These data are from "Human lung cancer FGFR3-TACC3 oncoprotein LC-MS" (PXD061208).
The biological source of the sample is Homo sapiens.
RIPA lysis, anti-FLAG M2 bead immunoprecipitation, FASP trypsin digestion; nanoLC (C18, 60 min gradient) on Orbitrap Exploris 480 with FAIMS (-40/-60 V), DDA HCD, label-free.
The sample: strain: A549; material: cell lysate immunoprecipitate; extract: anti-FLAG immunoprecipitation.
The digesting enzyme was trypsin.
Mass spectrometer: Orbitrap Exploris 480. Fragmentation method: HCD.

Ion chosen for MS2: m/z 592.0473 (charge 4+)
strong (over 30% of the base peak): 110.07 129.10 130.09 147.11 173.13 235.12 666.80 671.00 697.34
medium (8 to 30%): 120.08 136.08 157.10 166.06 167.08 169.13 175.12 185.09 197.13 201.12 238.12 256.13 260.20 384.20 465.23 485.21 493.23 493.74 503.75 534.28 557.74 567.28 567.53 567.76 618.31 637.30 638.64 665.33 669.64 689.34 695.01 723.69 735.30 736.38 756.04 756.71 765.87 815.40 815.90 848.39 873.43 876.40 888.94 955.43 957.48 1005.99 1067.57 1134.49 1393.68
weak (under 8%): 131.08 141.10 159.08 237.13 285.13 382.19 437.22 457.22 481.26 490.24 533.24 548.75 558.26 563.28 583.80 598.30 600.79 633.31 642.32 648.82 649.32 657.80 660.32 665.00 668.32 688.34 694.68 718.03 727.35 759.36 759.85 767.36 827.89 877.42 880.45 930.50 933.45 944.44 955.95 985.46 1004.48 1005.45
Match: VPSAPHFVHPNDHANREAELK
ID confidence: 0.99
Lower-ranked matches: none close
PTMs: none; Formula: C104H157N33O31; Calculated mass: 2364.1723 Da; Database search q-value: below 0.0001; Protein match: Guanine nucleotide-binding protein-like 3-like protein (GNL3L, Q9NVN8); Location: 40-60
Fragment annotation: 129.10 [y1-H2O], 110.07 [immonium H], 697.34 [y12++], 147.11 [y1], 671.00 [y17+++], 130.09 [y1-NH3], 260.20 [y2], 534.28 [y9++], 567.28 [y20++++], 888.94 [b16++], 567.53 [y20++++ 13C], 120.08 [immonium F], 765.87 [y13++], 723.69 [y19+++], 238.12 [int PSA-H2O], 638.64 [y16+++], 169.13 [a2], 756.04 [y20+++], 815.90 [y14++ 13C], 197.13 [b2], 736.38 [b7], 815.40 [y14++], 465.23 [y12+++], 256.13 [int PSA], 618.31 [int PHFVH], 1005.99 [y17++], 1393.68 [y12], 384.20 [int HFV], 957.48 [y16++], 1067.57 [y9], 688.34 [y12-H2O++], 930.50 [y8], 694.68 [y18+++], 648.82 [y11++], 382.19 [int PHF], 944.44 [b17-H2O++]